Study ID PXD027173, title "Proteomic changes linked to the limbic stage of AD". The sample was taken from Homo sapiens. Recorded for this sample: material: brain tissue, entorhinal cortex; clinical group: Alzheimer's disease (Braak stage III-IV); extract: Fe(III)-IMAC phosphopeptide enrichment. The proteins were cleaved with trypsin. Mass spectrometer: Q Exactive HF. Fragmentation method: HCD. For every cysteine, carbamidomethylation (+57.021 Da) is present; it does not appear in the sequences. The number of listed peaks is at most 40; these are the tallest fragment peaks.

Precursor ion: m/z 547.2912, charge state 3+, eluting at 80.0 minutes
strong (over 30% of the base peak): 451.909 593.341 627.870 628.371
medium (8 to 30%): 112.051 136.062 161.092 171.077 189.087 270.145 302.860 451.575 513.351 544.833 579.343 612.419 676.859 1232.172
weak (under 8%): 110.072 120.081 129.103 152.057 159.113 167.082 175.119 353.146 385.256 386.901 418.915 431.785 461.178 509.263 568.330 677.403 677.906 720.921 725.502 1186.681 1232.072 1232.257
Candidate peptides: {"TSVPS[+79.9663]PEHLVKPLR": "very high, 99%"}
Molecular formula: C70H119N20O23P
Monoisotopic mass: 1638.8495 Da
Matched intensity: 63%
Bonds covered: 9 of 13
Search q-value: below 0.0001
Measured neutral mass: 1638.852 Da
Annotated peaks: 175.119 = y1, 385.256 = y3, 513.351 = y4, 612.419 = y5, 725.502 = y6, 431.785 = y7++, 544.833 = y9++, 676.859 = y11++, 451.575 = y11+++, 189.087 = b2, 579.343 = y10-H3PO4++, 627.870 = y11-H3PO4++, 677.403 = y12-H3PO4++, 720.921 = y13-H3PO4++, 171.077 = b2-H2O, 270.145 = b3-H2O, 161.092 = a2, 461.178 = int(VPS[+79.9663]P), 110.072 = H immonium, 451.909 = y11+++ isotope, 628.371 = y11-H3PO4++ isotope